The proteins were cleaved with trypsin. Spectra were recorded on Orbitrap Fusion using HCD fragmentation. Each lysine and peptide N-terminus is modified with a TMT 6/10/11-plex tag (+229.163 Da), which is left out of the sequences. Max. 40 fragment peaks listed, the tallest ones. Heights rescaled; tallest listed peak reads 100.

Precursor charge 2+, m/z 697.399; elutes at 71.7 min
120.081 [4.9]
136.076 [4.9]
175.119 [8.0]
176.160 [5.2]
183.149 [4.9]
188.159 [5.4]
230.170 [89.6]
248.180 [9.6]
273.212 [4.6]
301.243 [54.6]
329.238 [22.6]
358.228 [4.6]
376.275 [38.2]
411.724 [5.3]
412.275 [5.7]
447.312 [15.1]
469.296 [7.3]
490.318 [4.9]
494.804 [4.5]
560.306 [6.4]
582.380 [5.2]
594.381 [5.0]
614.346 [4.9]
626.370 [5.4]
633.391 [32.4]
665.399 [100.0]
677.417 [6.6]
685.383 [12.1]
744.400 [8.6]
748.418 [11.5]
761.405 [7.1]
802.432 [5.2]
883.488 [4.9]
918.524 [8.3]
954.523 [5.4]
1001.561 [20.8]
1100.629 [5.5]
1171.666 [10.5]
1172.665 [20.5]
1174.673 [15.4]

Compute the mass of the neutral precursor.
1392.783 Da, obtained as 2 × (m/z − 1.00728).

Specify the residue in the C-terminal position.
K, lysine.

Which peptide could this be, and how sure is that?
VM(ox)GIDWAK
Assignment confidence: confident

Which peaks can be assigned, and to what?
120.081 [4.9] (?)
136.076 [4.9] (?)
175.119 [8.0] (?)
176.160 [5.2] (?)
183.149 [4.9] (?)
188.159 [5.4] (?)
230.170 [89.6] (tag ion)
248.180 [9.6] (?)
273.212 [4.6] (?)
301.243 [54.6] (a1+)
329.238 [22.6] (b1+)
358.228 [4.6] (?)
376.275 [38.2] (y1+)
411.724 [5.3] (?)
412.275 [5.7] (b2-CH4SO+)
447.312 [15.1] (y2+)
469.296 [7.3] (b3-CH4SO+)
490.318 [4.9] (?)
494.804 [4.5] (?)
560.306 [6.4] (?)
582.380 [5.2] (b4-CH4SO+)
594.381 [5.0] (?)
614.346 [4.9] (?)
626.370 [5.4] (?)
633.391 [32.4] (y3+)
665.399 [100.0] (p-CH4SO++)
677.417 [6.6] (?)
685.383 [12.1] (?)
744.400 [8.6] (?)
748.418 [11.5] (y4+)
761.405 [7.1] (b5+)
802.432 [5.2] (?)
883.488 [4.9] (b6-CH4SO+)
918.524 [8.3] (y6+)
954.523 [5.4] (b7-CH4SO+)
1001.561 [20.8] (y7-CH4SO+)
1100.629 [5.5] (?)
1171.666 [10.5] (?)
1172.665 [20.5] (?)
1174.673 [15.4] (?)

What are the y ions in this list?
y1, y2, y3, y4 and y6.

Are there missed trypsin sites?
The peptide contains none.